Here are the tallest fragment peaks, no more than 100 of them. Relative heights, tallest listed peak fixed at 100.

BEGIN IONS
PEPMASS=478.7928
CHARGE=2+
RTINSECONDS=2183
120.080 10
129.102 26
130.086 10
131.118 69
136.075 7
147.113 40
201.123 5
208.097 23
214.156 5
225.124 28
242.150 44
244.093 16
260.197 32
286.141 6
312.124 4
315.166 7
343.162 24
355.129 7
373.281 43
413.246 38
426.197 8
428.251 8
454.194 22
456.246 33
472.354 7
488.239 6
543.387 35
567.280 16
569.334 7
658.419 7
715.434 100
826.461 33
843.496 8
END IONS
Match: LQGDAVLLK (prob. 99%)
Formula: C43H77N11O13; Calculated mass: 955.5702 Da; Cleavages seen: 8 of 8; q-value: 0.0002; From protein: Immunoglobulin superfamily member 8 (IGSF8, A0A8P0PAG0); Protein positions: 396-404; Precursor neutral mass: 955.571 Da; Order not shown by the fragments: none
Assigned peaks:
m/z 129.102: y1-H2O
m/z 130.086: y1-NH3
m/z 147.113: y1
m/z 214.156: a2
m/z 225.124: b2-NH3
m/z 242.150: b2
m/z 244.093: GDA internal
m/z 260.197: y2
m/z 286.141: DAV internal
m/z 343.162: GDAV internal
m/z 373.281: y3
m/z 413.246: y8-H2O^2
m/z 472.354: y4
m/z 543.387: y5
m/z 567.280: b6-NH3
m/z 658.419: y6
m/z 715.434: y7
m/z 826.461: y8-NH3
m/z 843.496: y8

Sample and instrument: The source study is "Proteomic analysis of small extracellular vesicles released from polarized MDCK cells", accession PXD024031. The origin of the sample is Canis lupus familiaris. The study asks whether polarized epithelial cells release distinct types of small extracellular vesicles from their apical and basolateral sides. Small extracellular vesicles were isolated from the conditioned media of polarized MDCK cells grown on culture inserts and analysed by shotgun proteomics. Serum-free media cleared by stepwise centrifugation and 0.22 µm filtration; sEVs pelleted by ultracentrifugation (P100); TCA precipitation; DTT/iodoacetic acid; trypsin; SCX and C18 tip cleanup; EASY-nLC 1200 with Q Exactive Plus, data-dependent MS/MS. Recorded for this sample: strain: MDCK; material: small extracellular vesicles (100,000 g pellet) from conditioned medium; medium: culture medium without fetal bovine serum. Digestion protease: trypsin.